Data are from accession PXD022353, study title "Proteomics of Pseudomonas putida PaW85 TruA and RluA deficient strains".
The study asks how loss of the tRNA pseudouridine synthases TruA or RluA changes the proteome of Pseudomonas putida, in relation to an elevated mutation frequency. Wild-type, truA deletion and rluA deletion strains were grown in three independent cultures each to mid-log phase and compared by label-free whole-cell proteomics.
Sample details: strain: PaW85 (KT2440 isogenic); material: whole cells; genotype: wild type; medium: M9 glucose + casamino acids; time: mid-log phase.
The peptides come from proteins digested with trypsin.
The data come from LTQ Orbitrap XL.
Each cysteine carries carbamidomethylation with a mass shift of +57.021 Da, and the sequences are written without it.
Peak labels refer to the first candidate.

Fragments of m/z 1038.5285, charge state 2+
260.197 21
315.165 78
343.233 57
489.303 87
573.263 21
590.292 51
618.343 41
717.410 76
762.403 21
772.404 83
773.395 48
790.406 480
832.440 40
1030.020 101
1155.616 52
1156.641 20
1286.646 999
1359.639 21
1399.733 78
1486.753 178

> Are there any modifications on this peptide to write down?
No modifications to list.

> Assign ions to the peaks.
260.20,y(2)
489.30,y(4)
618.34,y(5)
717.41,y(6)
832.44,y(7)
1286.65,y(11)
1399.73,y(12)
1486.75,y(13)
315.17,b(3)
590.29,b(5)
790.41,b(7)
1359.64,b(12)
573.26,b(5)-NH3
772.40,b(7)-H2O
1030.02,precursor-NH3++

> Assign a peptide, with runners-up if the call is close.
1) KADFQSLPELDDVETQLK	high, 99%

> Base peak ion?
m/z 1286.646, ion y(11), the last 11 residues (PELDDVETQLK), charge 1+.

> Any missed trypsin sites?
1; cleavage was missed after K1.